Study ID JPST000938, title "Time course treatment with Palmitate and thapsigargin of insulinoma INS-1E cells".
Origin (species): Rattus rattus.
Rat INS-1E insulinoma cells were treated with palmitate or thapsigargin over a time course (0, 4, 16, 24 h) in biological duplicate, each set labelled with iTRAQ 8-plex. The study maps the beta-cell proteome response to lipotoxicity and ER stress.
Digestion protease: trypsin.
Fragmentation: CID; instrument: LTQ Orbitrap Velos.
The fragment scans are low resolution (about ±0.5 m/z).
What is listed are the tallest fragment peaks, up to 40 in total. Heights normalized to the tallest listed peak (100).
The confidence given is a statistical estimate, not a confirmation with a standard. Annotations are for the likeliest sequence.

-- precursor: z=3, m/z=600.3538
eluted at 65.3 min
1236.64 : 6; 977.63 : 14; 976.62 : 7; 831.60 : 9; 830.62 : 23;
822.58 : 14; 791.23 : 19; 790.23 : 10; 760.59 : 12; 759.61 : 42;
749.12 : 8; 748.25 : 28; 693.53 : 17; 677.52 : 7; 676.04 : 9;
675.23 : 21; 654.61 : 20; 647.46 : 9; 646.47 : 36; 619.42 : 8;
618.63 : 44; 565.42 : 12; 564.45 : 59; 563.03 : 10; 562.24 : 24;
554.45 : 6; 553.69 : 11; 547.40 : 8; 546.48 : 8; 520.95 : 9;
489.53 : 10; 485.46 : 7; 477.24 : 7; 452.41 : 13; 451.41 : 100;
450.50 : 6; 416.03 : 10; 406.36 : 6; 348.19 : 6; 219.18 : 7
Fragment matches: {"y1": 451.41, "y2": 564.45, "y3": 693.53, "y4": 822.58, "y5++": 485.46, "y6++": 520.95, "b3": 646.47, "b4": 759.61, "b5": 830.62, "b5++": 416.03, "b6": 977.63, "b6++": 489.53, "b7++": 553.69, "b8++": 618.63, "b9++": 675.23, "y2-H2O": 546.48, "a1": 406.36, "y1 iso1": 452.41, "y2 iso1": 565.42, "b3 iso1": 647.46, "b4 iso1": 760.59, "b5 iso1": 831.60}
Top candidate: [+304.2054]-ELVIAM[+15.9949]EELK[+304.2054]
Match probability: 0.99
Molecular formula: C66[13C]14H139N17[15N]2O24S | Calculated monoisotopic mass: 1798.0371 Da | Cleavages seen: 7 of 9 | Order not fixed by the main ion series: E1-V3